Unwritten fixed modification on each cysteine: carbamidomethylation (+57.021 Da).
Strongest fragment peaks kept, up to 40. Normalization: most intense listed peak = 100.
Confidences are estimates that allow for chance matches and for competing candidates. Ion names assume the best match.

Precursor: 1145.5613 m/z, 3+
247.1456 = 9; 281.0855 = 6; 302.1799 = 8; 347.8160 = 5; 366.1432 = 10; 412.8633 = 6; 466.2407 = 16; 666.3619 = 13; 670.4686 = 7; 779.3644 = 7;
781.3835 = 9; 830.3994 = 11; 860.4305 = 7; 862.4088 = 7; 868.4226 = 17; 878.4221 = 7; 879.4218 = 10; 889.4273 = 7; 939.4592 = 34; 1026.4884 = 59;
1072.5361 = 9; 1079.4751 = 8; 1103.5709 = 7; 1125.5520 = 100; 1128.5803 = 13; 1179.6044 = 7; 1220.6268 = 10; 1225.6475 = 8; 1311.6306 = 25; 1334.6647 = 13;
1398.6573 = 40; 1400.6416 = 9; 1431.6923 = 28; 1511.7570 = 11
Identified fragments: {"247.1456": "internal FV", "466.2407": "y4", "666.3619": "y6", "781.3835": "y7", "868.4226": "y8", "939.4592": "y9", "1026.4884": "y10", "1125.5520": "y11", "1311.6306": "y12", "1398.6573": "y13", "1511.7570": "y14"}
Peptide candidates:
#1 QVVDTSESVTEITSNSFVISWVSASDTVSGFR | probable
Modified residues: none
Bonds covered: 10 of 31
Residues the ladder does not order: Q1-V18, T27-V28, S29-R32

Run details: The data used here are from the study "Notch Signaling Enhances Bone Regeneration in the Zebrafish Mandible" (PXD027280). The sample is from Danio rerio. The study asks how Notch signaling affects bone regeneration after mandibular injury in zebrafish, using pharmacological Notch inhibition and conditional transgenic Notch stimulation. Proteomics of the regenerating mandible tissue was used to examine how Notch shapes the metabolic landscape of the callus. Sample conditions: material: regenerating mandible tissue. The digestion used trypsin. Recorded on Q Exactive HF. Fragment m/z values are singly charged equivalents where a charge could be assigned, and as recorded otherwise.